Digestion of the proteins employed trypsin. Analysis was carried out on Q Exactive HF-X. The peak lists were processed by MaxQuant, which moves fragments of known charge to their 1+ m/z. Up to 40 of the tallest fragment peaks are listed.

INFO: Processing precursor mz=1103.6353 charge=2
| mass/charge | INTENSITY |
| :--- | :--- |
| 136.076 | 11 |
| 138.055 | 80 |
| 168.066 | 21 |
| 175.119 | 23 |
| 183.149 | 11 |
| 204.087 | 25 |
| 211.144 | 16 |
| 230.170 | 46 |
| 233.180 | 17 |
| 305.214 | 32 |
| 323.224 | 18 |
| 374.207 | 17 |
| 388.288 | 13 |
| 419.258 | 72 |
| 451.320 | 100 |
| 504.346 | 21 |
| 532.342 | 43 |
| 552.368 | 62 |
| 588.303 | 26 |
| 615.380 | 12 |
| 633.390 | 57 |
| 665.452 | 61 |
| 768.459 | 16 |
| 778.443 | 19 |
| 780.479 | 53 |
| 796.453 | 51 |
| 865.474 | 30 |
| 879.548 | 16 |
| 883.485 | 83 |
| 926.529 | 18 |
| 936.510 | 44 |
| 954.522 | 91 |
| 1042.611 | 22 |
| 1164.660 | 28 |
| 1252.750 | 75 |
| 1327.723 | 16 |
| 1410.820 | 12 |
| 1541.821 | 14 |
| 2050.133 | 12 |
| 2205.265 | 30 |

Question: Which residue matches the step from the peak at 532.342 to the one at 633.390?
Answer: A gap of 101.048 fits threonine (T), residue mass 101.048.

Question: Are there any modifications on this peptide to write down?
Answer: Yes, record a TMTpro tag on the N-terminus and a TMTpro tag on K14.

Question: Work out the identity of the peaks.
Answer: 451.320 is y1 +K[+304.2071] | 552.368 is y2 +T | 665.452 is y3 +I | 780.479 is y4 +D | 879.548 is y5 +V | 1042.611 is y6 +Y | 1252.750 is y8 +PL | 1410.820 is y10 +SA | 419.258 is b1 +[+304.2071]-N | 532.342 is b2 +L | 633.390 is b3 +T | 796.453 is b4 +Y | 883.485 is b5 +S | 954.522 is b6 +A | 1164.660 is b8 +PL | 1327.723 is b9 +Y | 1541.821 is b11 +VD | 615.380 is b3-H2O | 778.443 is b4-H2O | 865.474 is b5-H2O | 936.510 is b6-H2O | 504.346 is a2 | 768.459 is a4 | 926.529 is a6 | 183.149 is PL-CO internal | 211.144 is PL internal | 374.207 is PLY internal | 588.303 is PLYVD internal | 136.076 is imm(Y) | 305.214 is tag ion

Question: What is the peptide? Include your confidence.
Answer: [+304.2071]-NLTYSAPLYVDITK[+304.2071], 0.99